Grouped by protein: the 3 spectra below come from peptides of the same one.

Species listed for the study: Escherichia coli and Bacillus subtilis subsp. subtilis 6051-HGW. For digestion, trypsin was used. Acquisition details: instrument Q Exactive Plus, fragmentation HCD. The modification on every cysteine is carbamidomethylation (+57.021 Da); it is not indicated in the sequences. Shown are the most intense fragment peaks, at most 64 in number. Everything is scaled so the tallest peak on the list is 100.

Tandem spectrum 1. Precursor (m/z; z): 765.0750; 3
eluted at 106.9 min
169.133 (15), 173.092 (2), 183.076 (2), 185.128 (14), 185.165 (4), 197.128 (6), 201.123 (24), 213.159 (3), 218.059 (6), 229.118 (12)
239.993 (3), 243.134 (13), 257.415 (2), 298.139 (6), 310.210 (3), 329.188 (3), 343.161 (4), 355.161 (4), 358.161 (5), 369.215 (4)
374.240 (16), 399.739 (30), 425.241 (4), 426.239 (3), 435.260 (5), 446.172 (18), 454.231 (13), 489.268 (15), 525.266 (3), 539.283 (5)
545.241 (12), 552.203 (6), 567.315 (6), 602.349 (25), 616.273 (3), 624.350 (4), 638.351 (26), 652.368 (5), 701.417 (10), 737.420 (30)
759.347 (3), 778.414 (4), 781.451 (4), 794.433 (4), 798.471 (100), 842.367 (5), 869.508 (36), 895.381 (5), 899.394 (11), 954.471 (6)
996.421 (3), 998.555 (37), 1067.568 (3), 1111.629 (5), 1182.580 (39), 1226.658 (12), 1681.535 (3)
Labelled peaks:
374.240	y3
489.268	y4
602.349	y5
701.417	y6
798.471	y7
399.739	y7++
869.508	y8
435.260	y8++
998.555	y9
1111.629	y10
1226.658	y11
185.128	b2
567.315	b6
638.351	b7
737.420	b8
794.433	b9
954.471	b10
1067.568	b11
1182.580	b12
781.451	y7-NH3
169.133	int. PV-CO
185.165	int. VI-CO
197.128	int. PV
201.123	int. ID-CO
213.159	int. VI
218.059	int. GC
229.118	int. ID
243.134	int. IE
298.139	int. PEA
310.210	int. PVI
343.161	int. IDN
355.161	int. GPEA
358.161	int. DIE
425.241	int. PVID
446.172	int. GCID
454.231	int. PEAVG
539.283	int. PVIDN
652.368	int. PVIDNL
Interpretation: IAVGPEAVGCIDIEAPVIDNLK (almost certain)

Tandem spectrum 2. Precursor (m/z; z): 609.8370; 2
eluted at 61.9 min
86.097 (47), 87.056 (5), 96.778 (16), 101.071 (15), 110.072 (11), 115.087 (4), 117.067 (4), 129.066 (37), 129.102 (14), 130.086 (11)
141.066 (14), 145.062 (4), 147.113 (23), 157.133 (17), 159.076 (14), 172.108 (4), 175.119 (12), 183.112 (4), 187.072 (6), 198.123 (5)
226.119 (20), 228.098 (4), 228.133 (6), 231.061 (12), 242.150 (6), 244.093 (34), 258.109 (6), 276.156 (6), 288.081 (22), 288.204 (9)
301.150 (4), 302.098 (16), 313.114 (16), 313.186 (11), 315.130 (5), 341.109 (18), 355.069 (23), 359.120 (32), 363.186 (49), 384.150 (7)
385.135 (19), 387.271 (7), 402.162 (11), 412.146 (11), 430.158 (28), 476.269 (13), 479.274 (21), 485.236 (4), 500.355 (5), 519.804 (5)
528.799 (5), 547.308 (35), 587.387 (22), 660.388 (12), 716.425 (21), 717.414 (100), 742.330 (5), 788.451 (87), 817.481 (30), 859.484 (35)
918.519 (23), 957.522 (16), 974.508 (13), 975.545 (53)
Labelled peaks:
175.119	y1
288.204	y2
387.271	y3
500.355	y4
587.387	y5
716.425	y6
817.481	y7
918.519	y8
975.545	y9
145.062	b2
301.150	b4
479.274	y9-H2O++
528.799	y10-H2O++
226.119	b3-H2O
485.236	b6-H2O
117.067	a2
86.097	immonium L/I
Interpretation: GSVGTTESLVIR (almost certain)
Further peaks fit a co-eluting peptide: AGDDAAGLAISEK (2+, m/z 609.30): b2 129.066, y1 147.113, b3 244.093, y2 276.156, b4 359.120, y3 363.186, b5 430.158, y4 476.269, y5 547.308, y6 660.388, y7 717.414, y8 788.451, y9 859.484, y10 974.508

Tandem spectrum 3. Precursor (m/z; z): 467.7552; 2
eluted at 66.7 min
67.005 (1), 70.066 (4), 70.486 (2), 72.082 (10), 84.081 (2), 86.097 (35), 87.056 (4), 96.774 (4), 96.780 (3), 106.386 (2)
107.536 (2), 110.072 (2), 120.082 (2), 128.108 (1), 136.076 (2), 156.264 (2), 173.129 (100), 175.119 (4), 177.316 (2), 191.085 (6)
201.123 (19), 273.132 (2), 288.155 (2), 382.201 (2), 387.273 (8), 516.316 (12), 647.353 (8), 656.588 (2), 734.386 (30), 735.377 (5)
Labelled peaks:
175.119	y1
387.273	y3
516.316	y4
647.353	y5
734.386	y6
201.123	b2
288.155	b3
173.129	a2
72.082	immonium V
86.097	immonium L/I
Interpretation: SLSMELVR (almost certain)

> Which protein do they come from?
Fructose-1,6-bisphosphatase class 2 (glpX, Q03224, Bacillus subtilis).

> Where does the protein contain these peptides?
SLSMELVR (4-11), IAVGPEAVGCIDIEAPVIDNLK (123-144), GSVGTTESLVIR (285-296).

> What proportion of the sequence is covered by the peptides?
Sequence coverage: 42/321 residues, 13%.